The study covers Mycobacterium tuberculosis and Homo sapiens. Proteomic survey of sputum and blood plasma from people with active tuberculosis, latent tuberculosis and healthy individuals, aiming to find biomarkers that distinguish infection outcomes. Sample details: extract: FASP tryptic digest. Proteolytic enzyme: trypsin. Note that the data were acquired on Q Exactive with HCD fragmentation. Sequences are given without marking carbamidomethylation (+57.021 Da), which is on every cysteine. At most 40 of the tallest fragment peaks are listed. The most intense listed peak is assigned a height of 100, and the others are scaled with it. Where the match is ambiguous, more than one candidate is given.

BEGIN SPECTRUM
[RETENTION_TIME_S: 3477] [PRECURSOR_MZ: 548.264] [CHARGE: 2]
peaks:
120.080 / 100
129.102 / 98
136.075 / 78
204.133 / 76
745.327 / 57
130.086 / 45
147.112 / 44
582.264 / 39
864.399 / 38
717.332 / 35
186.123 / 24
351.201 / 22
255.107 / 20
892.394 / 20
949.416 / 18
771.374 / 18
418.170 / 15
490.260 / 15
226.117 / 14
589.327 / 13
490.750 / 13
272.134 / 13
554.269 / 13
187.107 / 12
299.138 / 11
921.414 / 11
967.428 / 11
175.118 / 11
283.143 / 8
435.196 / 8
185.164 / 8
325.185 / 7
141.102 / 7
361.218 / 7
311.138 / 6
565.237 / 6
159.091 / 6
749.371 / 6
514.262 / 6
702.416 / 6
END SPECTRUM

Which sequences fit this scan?
DRYFYFGK - near certain, 99%

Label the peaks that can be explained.
imm(F) = 120.08, y1-H2O = 129.10, y1-NH3 = 130.09, imm(Y) = 136.08, y1 = 147.11, y2-H2O = 186.12, y2-NH3 = 187.11, y2 = 204.13, b2-NH3 = 255.11, b2 = 272.13, internal YF-CO = 283.14, internal YF = 311.14, y3 = 351.20, b3-NH3 = 418.17, b3 = 435.20, y7^2+ = 490.75, y4 = 514.26, a4 = 554.27, b4-NH3 = 565.24, b4 = 582.26, a5 = 717.33, b5 = 745.33, a6 = 864.40, b6 = 892.39, a7 = 921.41, b7 = 949.42

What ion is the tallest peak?
The signal at m/z 120.080 corresponds to imm(F), namely the immonium ion of phenylalanine.

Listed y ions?
y1, y2, y3, y4 and y7.

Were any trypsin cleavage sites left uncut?
1 (after R2).